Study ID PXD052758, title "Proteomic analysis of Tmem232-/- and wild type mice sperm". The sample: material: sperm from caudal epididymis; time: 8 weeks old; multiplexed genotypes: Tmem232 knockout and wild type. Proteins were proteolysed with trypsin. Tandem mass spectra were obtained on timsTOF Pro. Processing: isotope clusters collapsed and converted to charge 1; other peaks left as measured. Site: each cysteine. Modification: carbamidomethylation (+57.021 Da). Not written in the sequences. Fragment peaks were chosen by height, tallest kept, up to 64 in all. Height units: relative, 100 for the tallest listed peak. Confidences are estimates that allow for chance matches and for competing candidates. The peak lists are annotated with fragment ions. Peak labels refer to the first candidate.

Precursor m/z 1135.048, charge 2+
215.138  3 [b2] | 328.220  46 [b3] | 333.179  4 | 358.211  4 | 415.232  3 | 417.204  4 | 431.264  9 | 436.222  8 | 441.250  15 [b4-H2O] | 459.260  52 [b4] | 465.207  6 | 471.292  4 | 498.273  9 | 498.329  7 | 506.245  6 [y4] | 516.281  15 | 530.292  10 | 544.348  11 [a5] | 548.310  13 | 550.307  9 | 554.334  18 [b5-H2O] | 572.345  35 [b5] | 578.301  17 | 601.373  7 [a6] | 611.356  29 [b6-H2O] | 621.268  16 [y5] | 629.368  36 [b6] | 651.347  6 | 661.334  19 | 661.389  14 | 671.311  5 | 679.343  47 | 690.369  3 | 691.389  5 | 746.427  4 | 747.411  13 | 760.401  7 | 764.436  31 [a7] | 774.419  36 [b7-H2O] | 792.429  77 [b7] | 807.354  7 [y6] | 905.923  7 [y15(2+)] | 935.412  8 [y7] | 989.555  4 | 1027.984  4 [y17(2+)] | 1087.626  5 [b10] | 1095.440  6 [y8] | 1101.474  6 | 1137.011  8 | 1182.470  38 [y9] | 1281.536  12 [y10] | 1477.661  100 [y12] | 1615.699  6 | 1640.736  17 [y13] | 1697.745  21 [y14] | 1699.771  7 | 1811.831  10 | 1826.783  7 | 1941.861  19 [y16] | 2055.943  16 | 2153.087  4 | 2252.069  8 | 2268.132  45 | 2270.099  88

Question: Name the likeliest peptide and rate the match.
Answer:
  TILMIGYPVVSCQWDEETK	99%